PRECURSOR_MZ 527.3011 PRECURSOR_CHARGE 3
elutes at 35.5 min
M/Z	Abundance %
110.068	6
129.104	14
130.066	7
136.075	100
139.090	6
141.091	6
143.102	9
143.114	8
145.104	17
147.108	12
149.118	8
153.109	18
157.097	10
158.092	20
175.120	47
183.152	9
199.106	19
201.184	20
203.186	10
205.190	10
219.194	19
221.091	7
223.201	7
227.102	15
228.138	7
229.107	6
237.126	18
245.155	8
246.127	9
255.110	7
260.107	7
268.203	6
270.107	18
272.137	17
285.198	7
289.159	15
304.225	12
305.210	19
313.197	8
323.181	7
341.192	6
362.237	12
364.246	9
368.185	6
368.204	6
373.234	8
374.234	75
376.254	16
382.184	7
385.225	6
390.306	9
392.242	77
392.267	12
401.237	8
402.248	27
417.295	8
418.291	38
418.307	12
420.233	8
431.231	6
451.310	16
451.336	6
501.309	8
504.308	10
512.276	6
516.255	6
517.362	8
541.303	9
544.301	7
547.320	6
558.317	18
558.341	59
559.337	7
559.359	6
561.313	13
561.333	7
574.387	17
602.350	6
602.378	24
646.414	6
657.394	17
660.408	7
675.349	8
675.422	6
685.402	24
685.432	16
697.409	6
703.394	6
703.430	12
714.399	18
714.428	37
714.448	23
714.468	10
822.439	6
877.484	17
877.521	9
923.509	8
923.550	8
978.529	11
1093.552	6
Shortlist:
- (itraq8)-SPLTYGVGVLNR - near certain
Error: -14.0 ppm; Protein: Heat shock protein family A (Hsp70) member 12B (HSPA12B, A0ABI8AJT4); Order not shown by the fragments: P2-L3
Fragment annotation:
  136.08 imm Y
  158.09 y1-NH3
  175.12 y1
  272.14 y2-NH3
  289.16 y2
  305.21 cleaved tag
  364.25 a1
  385.23 y3-NH3
  392.24 b1
  402.25 y3
  501.31 y4
  541.30 y5-NH3
  558.34 y5
  574.39 a3
  602.38 b3
  657.39 y6
  685.43 b4-H2O
  697.41 y7-NH3
  703.43 b4
  714.43 y7
  877.48 y8
  923.51 b6
  978.53 y9

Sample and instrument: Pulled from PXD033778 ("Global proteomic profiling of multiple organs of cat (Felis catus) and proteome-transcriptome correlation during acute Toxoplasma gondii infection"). Species sampled: Felis catus. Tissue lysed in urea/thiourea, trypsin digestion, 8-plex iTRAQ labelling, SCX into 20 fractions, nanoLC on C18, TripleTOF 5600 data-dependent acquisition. Conditions of this sample: time: 7 days post-infection. Peptides were produced with trypsin as the protease. The mass spectrometer was TripleTOF 5600.